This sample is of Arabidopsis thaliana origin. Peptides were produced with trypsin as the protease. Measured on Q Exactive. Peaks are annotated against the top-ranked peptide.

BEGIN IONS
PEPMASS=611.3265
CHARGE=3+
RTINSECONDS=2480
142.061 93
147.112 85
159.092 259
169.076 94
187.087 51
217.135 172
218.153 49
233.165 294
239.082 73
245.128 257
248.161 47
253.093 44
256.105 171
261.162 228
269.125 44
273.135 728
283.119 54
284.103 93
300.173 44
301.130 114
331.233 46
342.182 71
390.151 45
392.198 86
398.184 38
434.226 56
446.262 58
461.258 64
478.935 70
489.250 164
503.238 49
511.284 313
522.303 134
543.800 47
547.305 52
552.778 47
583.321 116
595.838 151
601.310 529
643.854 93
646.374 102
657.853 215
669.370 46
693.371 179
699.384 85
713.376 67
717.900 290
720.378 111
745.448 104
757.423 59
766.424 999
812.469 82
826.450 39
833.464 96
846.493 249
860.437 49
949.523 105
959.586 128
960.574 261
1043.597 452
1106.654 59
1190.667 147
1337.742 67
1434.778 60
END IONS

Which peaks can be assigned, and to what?
- 766.424: y13++
- 273.135: a2
- 1043.597: y9
- 511.284: y13+++
- 717.900: y12++
- 159.092: imm W
- 245.128: internal PF
- 217.135: internal PF-CO
- 489.250: internal PPFF
- 595.838: y10++
- 1190.667: y10
- 522.303: y9++
- 583.321: y5
- 301.130: b2
- 720.378: y6
- 833.464: y7
- 284.103: b2-NH3
- 392.198: internal PFF
- 699.384: internal PPFFPI
- 147.112: y1
- 342.182: internal PPF
- 478.935: y12+++
- 1337.742: y11
- 713.376: internal PIIHHD
- 1434.778: y12
- 757.423: y13-H2O++
- 446.262: y4
- 283.119: b2-H2O
- 218.153: y2
- 503.238: internal IHHD
- 331.233: y3
- 669.370: y11++
- 390.151: internal HHD
- 253.093: internal HD
- 398.184: b3

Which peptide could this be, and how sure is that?
NWPPFFPIIHHDIAK (near certain, 99%)
Likely co-fragmented peptide: IFLTVVLADTK, charge 2, m/z 610.37; its peaks: y2 248.161, b2 261.162, y4 434.226, y5 547.305, y6 646.374, y7 745.448, y8 846.493